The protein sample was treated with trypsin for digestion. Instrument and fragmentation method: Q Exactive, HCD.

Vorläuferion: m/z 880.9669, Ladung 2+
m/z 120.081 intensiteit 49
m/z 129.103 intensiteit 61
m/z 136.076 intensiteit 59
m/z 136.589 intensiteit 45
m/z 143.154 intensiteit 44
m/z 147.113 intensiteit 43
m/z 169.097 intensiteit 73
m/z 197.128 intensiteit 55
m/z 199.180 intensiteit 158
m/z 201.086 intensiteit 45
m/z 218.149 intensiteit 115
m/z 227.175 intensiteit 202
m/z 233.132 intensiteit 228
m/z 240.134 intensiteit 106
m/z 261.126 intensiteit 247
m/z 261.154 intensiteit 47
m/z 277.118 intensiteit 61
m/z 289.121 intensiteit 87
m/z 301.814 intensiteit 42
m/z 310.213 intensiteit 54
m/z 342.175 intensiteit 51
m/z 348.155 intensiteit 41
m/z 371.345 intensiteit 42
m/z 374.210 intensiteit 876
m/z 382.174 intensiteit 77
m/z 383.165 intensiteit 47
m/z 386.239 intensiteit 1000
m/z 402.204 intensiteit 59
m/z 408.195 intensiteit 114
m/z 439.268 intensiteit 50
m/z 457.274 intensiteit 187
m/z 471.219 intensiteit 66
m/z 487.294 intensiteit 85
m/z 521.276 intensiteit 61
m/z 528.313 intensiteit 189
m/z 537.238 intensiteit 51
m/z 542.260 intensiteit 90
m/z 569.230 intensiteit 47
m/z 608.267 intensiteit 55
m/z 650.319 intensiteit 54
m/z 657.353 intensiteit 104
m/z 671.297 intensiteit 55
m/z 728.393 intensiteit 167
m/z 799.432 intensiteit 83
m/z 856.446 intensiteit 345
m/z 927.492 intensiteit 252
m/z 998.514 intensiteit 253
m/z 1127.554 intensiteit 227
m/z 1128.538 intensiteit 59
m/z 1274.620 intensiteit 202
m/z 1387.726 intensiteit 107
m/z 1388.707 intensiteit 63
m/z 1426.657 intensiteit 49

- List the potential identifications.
  LIM[+15.9949]IFEAAGAAEAAPAAK
Assignment confidence: high
Lower-ranked matches: none in contention

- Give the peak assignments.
  386.239,y4
374.210,b3
856.446,y10
998.514,y12
927.492,y11
261.126,internal-IM[+15.9949]
233.132,internal-IM[+15.9949]-CO
1127.554,y13
227.175,b2
1274.620,y14
528.313,y6
457.274,y5
728.393,y8
199.180,a2
218.149,y2
408.195,internal-M[+15.9949]IF
1387.726,y15
240.134,internal-AAP
657.353,y7
487.294,b4
799.432,y9
169.097,internal-AP
521.276,internal-IM[+15.9949]IF
277.118,internal-FE
129.103,y1-H2O
310.213,b3-CH4SO
537.238,internal-M[+15.9949]IFE
120.081,imm. F
201.086,internal-EA
147.113,y1
348.155,internal-FEA

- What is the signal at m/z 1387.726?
  m/z 1387.726: y15, the last 15 residues (IFEAAGAAEAAPAAK), charge 1+.

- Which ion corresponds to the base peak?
  At m/z 386.239 the ion is y4, which denotes the last 4 residues (PAAK), charge 1+.

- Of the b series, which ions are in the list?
  b2, b3 and b4.